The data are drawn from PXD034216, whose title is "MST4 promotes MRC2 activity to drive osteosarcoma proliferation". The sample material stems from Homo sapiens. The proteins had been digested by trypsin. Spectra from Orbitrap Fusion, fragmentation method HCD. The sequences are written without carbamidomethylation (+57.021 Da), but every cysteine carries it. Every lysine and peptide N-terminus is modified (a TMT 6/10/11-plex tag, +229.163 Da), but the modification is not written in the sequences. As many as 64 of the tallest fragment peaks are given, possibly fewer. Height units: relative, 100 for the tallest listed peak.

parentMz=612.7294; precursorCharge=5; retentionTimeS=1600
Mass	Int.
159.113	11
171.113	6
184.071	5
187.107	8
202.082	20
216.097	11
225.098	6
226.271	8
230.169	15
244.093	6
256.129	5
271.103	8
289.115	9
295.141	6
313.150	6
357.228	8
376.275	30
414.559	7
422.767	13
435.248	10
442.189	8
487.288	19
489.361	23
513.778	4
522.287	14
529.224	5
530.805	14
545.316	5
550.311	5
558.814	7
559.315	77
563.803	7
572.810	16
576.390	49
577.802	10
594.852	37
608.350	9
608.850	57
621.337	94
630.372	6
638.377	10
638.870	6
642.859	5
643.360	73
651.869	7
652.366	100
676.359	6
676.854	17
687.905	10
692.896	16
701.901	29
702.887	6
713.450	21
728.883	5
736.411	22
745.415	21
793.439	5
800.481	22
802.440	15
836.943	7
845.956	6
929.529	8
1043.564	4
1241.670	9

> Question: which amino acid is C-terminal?
The residue is lysine (K).

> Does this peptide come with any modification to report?
None.

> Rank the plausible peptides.
AGKEESGVSVSNSQPTNESHSIK 99%

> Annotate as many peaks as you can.
159.113 [int. VS-28]; 184.071 [int. SN-18]; 187.107 [int. VS]; 202.082 [int. SN]; 216.097 [int. SQ]; 225.098 [int. SH]; 230.169 [cleaved tag]; 244.093 [int. NE]; 271.103 [int. SNS-18]; 289.115 [int. SNS]; 295.141 [int. SQP-18]; 313.150 [int. SQP]; 357.228 [y4^2]; 376.275 [y1]; 414.559 [y9^3]; 422.767 [b4^2]; 442.189 [int. PTNE]; 487.288 [b5^2]; 489.361 [y2]; 513.778 [y7-17^2]; 522.287 [y7^2]; 529.224 [int. PTNES]; 530.805 [b6^2]; 550.311 [b7-18^2]; 559.315 [b7^2]; 563.803 [y8-18^2]; 572.810 [y8^2]; 576.390 [y3]; 608.850 [b8^2]; 621.337 [y9^2]; 643.360 [b9-18^2]; 652.366 [b9^2]; 676.359 [y10-18^2]; 676.854 [y10-17^2]; 692.896 [b10-18^2]; 701.901 [b10^2]; 713.450 [y4]; 728.883 [y11^2]; 736.411 [b11-18^2]; 745.415 [b11^2]; 793.439 [b12-18^2]; 800.481 [y5]; 802.440 [b12^2]; 836.943 [b13-18^2]; 845.956 [b13^2]; 929.529 [y6]; 1043.564 [y7]; 1241.670 [y9]

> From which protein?
Equilibrative nucleoside transporter 1 (SLC29A1, Q99808), residues 261 to 283.

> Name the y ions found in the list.
y1, y2, y3, y4, y5, y6, y7, y8, y9 and y11.